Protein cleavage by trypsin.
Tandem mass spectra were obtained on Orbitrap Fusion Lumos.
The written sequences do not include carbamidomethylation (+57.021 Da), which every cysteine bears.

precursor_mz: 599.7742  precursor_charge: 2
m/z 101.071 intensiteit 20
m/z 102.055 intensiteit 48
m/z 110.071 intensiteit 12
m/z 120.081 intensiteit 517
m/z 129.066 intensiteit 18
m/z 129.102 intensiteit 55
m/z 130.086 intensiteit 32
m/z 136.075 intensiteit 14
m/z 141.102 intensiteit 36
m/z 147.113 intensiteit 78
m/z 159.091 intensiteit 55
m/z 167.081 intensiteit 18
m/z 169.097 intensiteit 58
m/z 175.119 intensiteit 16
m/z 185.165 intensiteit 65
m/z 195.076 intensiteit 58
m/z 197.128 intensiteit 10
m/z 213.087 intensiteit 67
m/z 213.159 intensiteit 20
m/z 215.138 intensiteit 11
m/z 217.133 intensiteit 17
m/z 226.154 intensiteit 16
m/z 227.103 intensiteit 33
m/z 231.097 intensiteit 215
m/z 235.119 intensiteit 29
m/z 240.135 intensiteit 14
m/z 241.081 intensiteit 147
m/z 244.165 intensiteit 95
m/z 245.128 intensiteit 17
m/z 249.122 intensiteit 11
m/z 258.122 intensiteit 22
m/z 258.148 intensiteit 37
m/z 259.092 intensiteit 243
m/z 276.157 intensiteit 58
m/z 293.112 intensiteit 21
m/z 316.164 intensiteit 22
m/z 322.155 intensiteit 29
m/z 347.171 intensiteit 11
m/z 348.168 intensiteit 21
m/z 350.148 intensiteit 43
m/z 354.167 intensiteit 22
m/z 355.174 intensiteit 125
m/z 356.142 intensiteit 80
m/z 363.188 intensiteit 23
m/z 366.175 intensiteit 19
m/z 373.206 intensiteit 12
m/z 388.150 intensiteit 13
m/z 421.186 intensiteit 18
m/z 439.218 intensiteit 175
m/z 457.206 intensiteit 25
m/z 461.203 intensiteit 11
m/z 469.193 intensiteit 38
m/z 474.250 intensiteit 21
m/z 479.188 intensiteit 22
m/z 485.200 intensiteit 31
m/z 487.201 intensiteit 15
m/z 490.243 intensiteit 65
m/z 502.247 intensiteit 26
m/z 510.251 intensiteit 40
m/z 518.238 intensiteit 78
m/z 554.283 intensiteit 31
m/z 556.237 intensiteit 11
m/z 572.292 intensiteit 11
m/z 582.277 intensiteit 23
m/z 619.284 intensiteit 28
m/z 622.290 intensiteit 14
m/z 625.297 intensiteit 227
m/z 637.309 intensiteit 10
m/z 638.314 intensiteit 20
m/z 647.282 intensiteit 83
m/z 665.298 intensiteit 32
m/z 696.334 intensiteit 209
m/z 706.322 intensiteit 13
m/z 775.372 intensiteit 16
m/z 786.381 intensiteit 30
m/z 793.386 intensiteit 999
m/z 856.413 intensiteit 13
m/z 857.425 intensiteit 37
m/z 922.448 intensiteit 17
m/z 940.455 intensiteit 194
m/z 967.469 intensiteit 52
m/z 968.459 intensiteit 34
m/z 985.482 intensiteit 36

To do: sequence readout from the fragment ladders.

From precursor m/z 599.7742 and charge 2+, the neutral mass comes to 1197.534 Da.

y series, C-terminal residue first, counted from water plus a proton (19.018):
y1 147.113: +128.095 = K
y2 276.157: +129.044 = E
y3 439.218: +163.061 = Y
y4 625.297: +186.079 = W
y5 696.334: +71.037 = A
y6 793.386: +97.052 = P
y7 940.455: +147.069 = F
The last y ion falls 258.09 short of MH+, which corresponds to a mass that would fit E + E

That gives <gap 258.09>FPAWYEK; these steps do not settle the rest.

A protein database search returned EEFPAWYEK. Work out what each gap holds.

258.09 Da is EE, whose residues add up to 258.085.
The peptide's calculated mass is 1197.534 Da.

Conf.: confident, 99%
Identified fragments: 102.055 (a_1), 120.081 (imm F), 129.102 (y_1-H2O), 130.086 (y_1-NH3), 136.075 (imm Y), 141.102 (int. PA-CO), 147.113 (y_1), 159.091 (imm W), 169.097 (int. PA), 217.133 (int. FP-CO), 231.097 (a_2), 241.081 (b_2-H2O), 245.128 (int. FP), 258.122 (int. AW), 259.092 (b_2), 276.157 (y_2), 293.112 (int. YE), 316.164 (int. FPA), 322.155 (int. WY-CO), 350.148 (int. WY), 355.174 (int. PAW), 388.150 (b_3-H2O), 421.186 (int. AWY), 439.218 (y_3), 485.200 (b_4-H2O), 502.247 (int. FPAW), 518.238 (int. PAWY), 556.237 (b_5-H2O), 625.297 (y_4), 647.282 (int. PAWYE), 696.334 (y_5), 775.372 (y_6-H2O), 793.386 (y_6), 922.448 (y_7-H2O), 940.455 (y_7)